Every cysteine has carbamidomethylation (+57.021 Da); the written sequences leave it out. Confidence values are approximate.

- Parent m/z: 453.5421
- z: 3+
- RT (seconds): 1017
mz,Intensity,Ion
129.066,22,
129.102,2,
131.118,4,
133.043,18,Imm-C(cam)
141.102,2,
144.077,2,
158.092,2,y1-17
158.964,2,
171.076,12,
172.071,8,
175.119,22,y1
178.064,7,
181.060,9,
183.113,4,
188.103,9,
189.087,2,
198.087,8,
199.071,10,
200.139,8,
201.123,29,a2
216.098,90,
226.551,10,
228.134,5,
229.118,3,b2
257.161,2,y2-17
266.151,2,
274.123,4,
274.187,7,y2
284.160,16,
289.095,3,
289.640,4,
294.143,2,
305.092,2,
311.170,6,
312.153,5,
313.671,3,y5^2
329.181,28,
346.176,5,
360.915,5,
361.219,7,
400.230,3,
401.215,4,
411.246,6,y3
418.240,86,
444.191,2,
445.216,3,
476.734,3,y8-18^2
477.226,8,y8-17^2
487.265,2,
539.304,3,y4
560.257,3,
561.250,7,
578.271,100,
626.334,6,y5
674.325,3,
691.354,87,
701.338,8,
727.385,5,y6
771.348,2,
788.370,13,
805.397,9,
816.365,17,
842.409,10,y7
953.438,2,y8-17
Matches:
#1 DLCQDTSQHVR (prob. 90%)
PTMs: only the fixed ones | Calculated mass: 1357.6045 Da | Error: +0.0 ppm | Intensity explained: 17%
Apparently also in the isolation window: TNLCGSVR (2+, m/z 453.73): b2 216.098, b3 329.181, y3 361.219, y4 418.240, y5 578.271, y6 691.354, y7 805.397

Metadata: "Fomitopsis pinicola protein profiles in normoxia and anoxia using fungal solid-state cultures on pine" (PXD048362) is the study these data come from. The sample derives from Fomitopsis pinicola. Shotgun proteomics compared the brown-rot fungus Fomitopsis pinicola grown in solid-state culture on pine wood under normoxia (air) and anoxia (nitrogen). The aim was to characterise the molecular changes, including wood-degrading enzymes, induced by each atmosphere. Enzyme: trypsin. Note that the instrument was Orbitrap Exploris 480.